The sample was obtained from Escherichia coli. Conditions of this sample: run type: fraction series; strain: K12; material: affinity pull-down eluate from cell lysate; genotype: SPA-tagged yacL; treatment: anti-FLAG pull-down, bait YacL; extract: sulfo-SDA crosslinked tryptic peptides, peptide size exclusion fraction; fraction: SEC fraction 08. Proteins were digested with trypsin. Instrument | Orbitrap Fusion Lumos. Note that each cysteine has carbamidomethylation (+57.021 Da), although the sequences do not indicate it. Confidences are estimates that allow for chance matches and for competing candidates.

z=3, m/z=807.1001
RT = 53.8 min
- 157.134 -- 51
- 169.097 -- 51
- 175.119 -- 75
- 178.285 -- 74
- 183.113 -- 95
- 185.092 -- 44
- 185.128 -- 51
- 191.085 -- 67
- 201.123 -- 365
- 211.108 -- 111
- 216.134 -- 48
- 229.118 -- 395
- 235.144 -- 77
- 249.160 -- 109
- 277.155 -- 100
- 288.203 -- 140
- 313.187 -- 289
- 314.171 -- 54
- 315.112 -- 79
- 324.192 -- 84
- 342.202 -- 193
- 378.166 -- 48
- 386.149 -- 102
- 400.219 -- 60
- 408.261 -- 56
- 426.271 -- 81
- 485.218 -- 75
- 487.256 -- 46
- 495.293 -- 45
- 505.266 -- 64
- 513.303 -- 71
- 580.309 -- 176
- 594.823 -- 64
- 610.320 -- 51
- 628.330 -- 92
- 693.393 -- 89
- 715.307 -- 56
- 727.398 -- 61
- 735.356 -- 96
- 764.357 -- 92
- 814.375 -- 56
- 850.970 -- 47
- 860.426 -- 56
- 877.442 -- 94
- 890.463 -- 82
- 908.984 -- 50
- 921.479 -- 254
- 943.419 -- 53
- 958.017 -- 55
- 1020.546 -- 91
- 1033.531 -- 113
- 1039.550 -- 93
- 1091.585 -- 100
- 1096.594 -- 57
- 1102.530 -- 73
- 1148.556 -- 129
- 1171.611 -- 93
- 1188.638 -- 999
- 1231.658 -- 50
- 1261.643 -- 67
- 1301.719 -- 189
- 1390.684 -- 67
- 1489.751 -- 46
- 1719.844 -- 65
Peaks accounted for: 175.119 is y1 +R, 288.203 is y2 +L, 580.309 is y4 +YE, 693.393 is y5 +I, 921.479 is y7 +NN, 1020.546 is y8 +V, 1091.585 is y9 +A, 1188.638 is y10 +P, 594.823 is y10++, 1301.719 is y11 +L, 850.970 is y15++, 958.017 is y17++ +VD, 1039.550 is y18++ +Y, 229.118 is b2 +EV, 342.202 is b3 +I, 505.266 is b4 +Y, 1231.658 is b11, 400.219 is y3-NH3, 1171.611 is y10-NH3, 211.108 is b2-H2O, 324.192 is b3-H2O, 487.256 is b4-H2O, 201.123 is a2, 169.097 is internal PA, 185.092 is internal SP, 216.134 is internal SK, 249.160 is internal IY-CO, 277.155 is internal IY, 313.187 is internal PSK, 378.166 is internal YVD, 426.271 is internal PSKL
Hits:
* EVIYVDSPSKLPAVNNIYELR (prob. 99%)
Elemental formula: C110H175N27O34; Explained intensity: 66%; Bond coverage: 13 of 20; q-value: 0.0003; Protein match: Elongation factor 4 (lepA, P60787); Taxon: Escherichia coli; Residues whose order the peaks leave open: E1-V2, V5-D6, S7-K10, Y18-E19